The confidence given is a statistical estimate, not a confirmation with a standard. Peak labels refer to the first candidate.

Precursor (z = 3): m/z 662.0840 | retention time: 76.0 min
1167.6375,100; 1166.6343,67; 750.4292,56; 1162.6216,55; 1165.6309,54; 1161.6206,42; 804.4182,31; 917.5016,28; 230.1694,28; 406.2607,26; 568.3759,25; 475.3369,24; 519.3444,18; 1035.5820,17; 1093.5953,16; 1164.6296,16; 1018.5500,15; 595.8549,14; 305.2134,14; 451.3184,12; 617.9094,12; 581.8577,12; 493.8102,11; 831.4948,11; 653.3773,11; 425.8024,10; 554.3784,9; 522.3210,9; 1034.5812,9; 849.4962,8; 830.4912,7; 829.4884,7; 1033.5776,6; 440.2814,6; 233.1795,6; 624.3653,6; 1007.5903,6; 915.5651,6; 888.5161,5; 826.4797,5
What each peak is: y1 +K(tmtpro) at 451.3184 | y3 +SD at 653.3773 | y4 +P at 750.4292 | y5 +V at 849.4962 | y6 +W at 1035.5820 | y8(2+) +LV at 624.3653 | b2(2+) +(tmtpro)-K(tmtpro)L at 425.8024 | b3(2+) +V at 475.3369 | b4(2+) +W at 568.3759 | b5(2+) +V at 617.9094 | y6-NH3 at 1018.5500 | intact tag at 305.2134
Sequences that fit: {"(tmtpro)-K(tmtpro)LVWVPSDK(tmtpro)": "99%"}
Elemental formula: C75[13C]21H157N15[15N]6O22 | Monoisotopic mass: 1983.2339 Da | Error: -1.9 ppm | Explained intensity: 25% | Bond coverage: 7 of 8 | From protein: Myosin-9 (MYH9, P35579) | Protein positions: 30-38 | Protein's organism: Homo sapiens | Observed mass: 1983.230 Da | Order not fixed by the main ion series: S7-D8

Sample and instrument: Species of origin: Homo sapiens. Peptides were generated by digestion with trypsin. The measurements used Orbitrap Exploris 480 as the mass spectrometer and HCD for fragmentation.